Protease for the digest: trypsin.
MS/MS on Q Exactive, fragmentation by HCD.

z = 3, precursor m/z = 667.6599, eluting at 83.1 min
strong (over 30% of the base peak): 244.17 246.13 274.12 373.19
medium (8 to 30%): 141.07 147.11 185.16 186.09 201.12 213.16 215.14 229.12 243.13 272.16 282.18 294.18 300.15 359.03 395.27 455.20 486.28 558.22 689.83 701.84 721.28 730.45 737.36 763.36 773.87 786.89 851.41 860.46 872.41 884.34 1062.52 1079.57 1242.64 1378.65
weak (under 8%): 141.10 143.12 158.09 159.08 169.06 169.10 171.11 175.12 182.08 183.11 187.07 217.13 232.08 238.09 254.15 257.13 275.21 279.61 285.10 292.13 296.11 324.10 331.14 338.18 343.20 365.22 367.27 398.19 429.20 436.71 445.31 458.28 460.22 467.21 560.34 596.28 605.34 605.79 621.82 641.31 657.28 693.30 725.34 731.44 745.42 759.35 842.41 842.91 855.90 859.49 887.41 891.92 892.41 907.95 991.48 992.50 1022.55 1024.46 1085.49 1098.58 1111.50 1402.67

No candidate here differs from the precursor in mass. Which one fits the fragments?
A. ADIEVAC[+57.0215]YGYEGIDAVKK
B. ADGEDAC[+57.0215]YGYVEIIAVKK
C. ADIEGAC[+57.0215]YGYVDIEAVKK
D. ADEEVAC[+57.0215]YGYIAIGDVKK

A (ADIEVAC[+57.0215]YGYEGIDAVKK). Matched b and y ions: 19 for A, 6 for B, 9 for C and 5 for D.

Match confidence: 99%
Interpreted peaks: 147.11 is y1, 159.08 is a2, 169.06 is b2-H2O, 187.07 is b2, 272.16 is a3, 275.21 is y2, 300.15 is b3, 331.14 is int VAC[+57.0215], 429.20 is b4, 445.31 is y4, 560.34 is y5, 621.82 is y11(2+), 701.84 is y12(2+), 730.45 is y7, 737.36 is y13(2+), 786.89 is y14(2+), 842.41 is y15-H2O(2+), 842.91 is y15-NH3(2+), 851.41 is y15(2+), 859.49 is y8, 907.95 is y16(2+), 1022.55 is y9, 1079.57 is y10, 1242.64 is y11, 1402.67 is y12